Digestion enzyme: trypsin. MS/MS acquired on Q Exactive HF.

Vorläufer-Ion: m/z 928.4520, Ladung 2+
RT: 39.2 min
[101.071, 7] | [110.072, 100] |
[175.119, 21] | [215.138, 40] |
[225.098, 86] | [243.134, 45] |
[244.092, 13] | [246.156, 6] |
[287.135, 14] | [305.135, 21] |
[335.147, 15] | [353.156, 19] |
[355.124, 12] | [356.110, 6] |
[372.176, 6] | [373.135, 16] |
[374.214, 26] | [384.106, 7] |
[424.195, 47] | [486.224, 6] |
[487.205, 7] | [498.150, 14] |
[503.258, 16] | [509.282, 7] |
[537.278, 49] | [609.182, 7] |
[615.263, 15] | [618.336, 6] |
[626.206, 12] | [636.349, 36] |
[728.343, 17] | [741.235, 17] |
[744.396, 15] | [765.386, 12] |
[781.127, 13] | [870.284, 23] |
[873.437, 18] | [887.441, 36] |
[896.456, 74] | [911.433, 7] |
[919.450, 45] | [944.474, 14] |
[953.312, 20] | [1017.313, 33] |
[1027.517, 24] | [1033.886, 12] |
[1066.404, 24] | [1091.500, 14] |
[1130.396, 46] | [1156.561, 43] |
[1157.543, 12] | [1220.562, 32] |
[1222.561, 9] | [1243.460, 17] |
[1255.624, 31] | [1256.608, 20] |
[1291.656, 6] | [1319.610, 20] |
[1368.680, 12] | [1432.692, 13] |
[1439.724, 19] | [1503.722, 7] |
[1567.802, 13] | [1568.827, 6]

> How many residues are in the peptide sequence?
Peptide length = 16 residues.

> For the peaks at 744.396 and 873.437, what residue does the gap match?
The gap comes to 129.041. The residue that fits is glutamate (E), residue mass 129.043.

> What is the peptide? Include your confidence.
HSQALVEM(+15.99)AEQLEQAR (confidence 99%)

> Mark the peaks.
{"101.071": "imm. Q", "110.072": "imm. H", "175.119": "y1", "215.138": "internal LE-CO", "225.098": "b2", "243.134": "internal LE", "246.156": "y2", "287.135": "internal SQA", "335.147": "b3-H2O", "353.156": "b3", "374.214": "y3", "424.195": "b4", "486.224": "y4-NH3", "503.258": "y4", "509.282": "a5", "537.278": "b5", "618.336": "b6-H2O", "636.349": "b6", "744.396": "y6", "765.386": "b7", "873.437": "y7", "896.456": "p-CH4SO²⁺", "919.450": "p-H2O²⁺", "944.474": "y8", "1027.517": "y9-CH4SO", "1091.500": "y9", "1156.561": "y10-CH4SO", "1220.562": "y10", "1222.561": "b11-H2O", "1255.624": "y11-CH4SO", "1319.610": "y11", "1432.692": "y12", "1503.722": "y13", "1567.802": "y14-CH4SO"}

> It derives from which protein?
Myosin-14 (Myh14, Q6URW6), residues 1222 to 1237.

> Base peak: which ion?
Assignment for m/z 110.072: imm. H, i.e. the immonium ion of histidine.